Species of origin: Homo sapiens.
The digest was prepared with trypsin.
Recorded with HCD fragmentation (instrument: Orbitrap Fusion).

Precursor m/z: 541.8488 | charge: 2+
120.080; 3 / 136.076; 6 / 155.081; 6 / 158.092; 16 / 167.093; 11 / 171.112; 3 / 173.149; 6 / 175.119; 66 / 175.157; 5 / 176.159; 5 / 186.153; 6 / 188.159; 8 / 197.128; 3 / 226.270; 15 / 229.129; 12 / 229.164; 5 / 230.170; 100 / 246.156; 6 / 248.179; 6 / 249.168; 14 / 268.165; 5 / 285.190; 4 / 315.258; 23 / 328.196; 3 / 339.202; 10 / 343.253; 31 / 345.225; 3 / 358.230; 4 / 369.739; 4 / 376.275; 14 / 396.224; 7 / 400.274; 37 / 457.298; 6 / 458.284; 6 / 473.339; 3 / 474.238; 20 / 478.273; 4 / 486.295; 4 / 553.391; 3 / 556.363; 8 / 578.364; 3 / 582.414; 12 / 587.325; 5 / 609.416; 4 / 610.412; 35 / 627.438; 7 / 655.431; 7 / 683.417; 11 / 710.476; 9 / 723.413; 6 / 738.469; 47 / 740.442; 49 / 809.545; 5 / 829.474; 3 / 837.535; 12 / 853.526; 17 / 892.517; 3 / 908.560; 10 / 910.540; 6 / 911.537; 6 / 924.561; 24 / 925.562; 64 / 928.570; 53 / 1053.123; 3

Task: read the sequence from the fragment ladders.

Charge 2+ and m/z 541.8488 put the neutral mass of the precursor at 1081.683 Da.

For the y series, read from the C-terminus and start from water plus a proton (19.018):
y1 175.119: +156.101 = R
y2 246.156: +71.037 = A
y3 345.225: +99.069 = V
y? 683.417: +338.192 = an unread stretch
y? 740.442: +57.025 = G
From the end of the y ladder to the whole peptide (MH+): 342.25 = L/I with the terminal +229.16

With a proton (1.007) as the starting point, the b ladder from the N-terminus reads:
b1 343.253: +342.246 = L/I with the terminal +229.16
b2 400.274: +57.021 = G
b4 610.412: +210.138 = perhaps L/I + P (order unknown)
b5 738.469: +128.057 = Q
b6 837.535: +99.066 = V
Taking water and the last b ion from MH+ leaves 227.14 = perhaps A + R, or L/I + N, or Q + V (order unknown)

So far the sequence reads [TMT6plex]-LG[210.138]QVAR, with masses in place of the unread parts. L is written for L/I.

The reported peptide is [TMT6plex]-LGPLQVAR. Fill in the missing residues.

Gap 210.138 -> PL (210.137)
Peptide mass: 1081.681 Da (calculated).

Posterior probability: 99%
Peak annotations: 175.119 is y1, 246.156 is y2, 345.225 is y3, 683.417 is y6, 740.442 is y7, 343.253 is b1, 400.274 is b2, 610.412 is b4, 738.469 is b5, 837.535 is b6, 158.092 is y1-NH3, 229.129 is y2-NH3, 328.196 is y3-NH3, 723.413 is y7-NH3, 315.258 is a1, 582.414 is a4, 710.476 is a5, 809.545 is a6, 155.081 is internal GP, 171.112 is internal VA, 268.165 is internal GPL, 339.202 is internal PLQ, 396.224 is internal GPLQ, 230.170 is intact tag